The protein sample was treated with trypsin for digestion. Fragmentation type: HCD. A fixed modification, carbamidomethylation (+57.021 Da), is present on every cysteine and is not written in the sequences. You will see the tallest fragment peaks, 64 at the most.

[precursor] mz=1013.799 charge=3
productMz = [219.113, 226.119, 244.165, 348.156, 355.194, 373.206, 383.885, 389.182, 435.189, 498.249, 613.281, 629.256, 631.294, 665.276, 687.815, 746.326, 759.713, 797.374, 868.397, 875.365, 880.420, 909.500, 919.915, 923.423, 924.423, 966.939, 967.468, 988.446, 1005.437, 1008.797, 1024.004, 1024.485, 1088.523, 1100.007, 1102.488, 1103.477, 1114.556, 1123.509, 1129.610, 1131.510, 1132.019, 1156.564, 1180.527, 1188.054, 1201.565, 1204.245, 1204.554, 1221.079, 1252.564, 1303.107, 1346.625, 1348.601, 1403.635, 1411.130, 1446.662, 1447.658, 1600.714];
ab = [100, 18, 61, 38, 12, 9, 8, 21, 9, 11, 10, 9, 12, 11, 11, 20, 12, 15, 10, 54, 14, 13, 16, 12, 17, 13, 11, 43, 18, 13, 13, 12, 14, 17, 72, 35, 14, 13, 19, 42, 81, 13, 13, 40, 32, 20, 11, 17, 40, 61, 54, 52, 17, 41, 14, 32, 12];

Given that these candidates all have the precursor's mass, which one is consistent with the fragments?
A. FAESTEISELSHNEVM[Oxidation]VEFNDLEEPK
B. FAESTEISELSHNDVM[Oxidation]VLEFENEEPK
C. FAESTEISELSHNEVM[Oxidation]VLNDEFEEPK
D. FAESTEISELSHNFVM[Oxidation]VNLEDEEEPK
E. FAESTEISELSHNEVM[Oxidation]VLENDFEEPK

D, peptide FAESTEISELSHNFVM[Oxidation]VNLEDEEEPK.

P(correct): 99%
Fragment matches:
219.11  b2
1132.02  y19^2 M+1
1102.49  y9
244.17  y2
1303.11  y22^2
875.37  y7
1346.63  y23^2
1348.60  y11
988.45  y8
1131.51  y19^2
1411.13  y24^2
1188.05  y20^2
1252.56  y21^2
348.16  b3
1447.66  y12
1201.57  y10
746.33  y6
919.92  b16^2
1446.66  y25^2
966.94  y16^2
923.42  y15^2
631.29  y5
355.19  y3-H2O
665.28  b6
498.25  int HNFV
613.28  y5-H2O
373.21  y3
435.19  b4